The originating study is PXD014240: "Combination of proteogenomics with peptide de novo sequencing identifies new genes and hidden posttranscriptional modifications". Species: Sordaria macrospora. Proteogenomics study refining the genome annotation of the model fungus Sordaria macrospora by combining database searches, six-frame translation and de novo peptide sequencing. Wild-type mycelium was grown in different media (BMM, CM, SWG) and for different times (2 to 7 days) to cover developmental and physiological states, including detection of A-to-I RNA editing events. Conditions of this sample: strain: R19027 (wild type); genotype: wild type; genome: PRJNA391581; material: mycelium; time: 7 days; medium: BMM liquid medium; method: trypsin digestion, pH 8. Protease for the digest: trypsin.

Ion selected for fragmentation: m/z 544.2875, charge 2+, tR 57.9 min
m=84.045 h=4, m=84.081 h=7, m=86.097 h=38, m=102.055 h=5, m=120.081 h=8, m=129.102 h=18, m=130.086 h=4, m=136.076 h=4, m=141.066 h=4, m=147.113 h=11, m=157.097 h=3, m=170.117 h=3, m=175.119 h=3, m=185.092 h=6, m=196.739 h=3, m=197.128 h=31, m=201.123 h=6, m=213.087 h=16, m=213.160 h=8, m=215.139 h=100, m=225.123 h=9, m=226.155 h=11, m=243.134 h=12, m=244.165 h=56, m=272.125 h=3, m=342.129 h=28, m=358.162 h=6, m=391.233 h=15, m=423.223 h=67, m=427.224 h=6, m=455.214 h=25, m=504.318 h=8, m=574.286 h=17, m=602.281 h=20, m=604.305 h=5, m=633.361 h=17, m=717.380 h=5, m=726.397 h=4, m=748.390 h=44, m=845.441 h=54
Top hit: ELPDELFPK - 99%
PTMs: none
Chemical formula: C51H78N10O16
Cleavages seen: 7 of 8
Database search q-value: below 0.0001
Protein: Rho-GAP domain-containing protein (SMACR_08043, A0A8S8ZTG7)
Protein positions: 477-485
Organism: Sordaria macrospora
Precursor neutral mass: 1086.560 Da
Order not fixed by the main ion series: E1-L2
Peak labels: {"147.113": "y(1)", "244.165": "y(2)", "391.233": "y(3)", "504.318": "y(4)", "633.361": "y(5)", "748.390": "y(6)", "845.441": "y(7)", "423.223": "y(7)^2+", "243.134": "b(2)", "455.214": "b(4)", "129.102": "y(1)-18", "130.086": "y(1)-17", "226.155": "y(2)-18", "225.123": "b(2)-18", "102.055": "a(1)", "215.139": "a(2)", "185.092": "int(PD-28)", "213.087": "int(PD)", "342.129": "int(PDE)", "358.162": "int(DEL)", "602.281": "int(PDELF)", "84.045": "imm(E-18)", "84.081": "imm(K-17)", "86.097": "imm(L/I)", "120.081": "imm(F)"}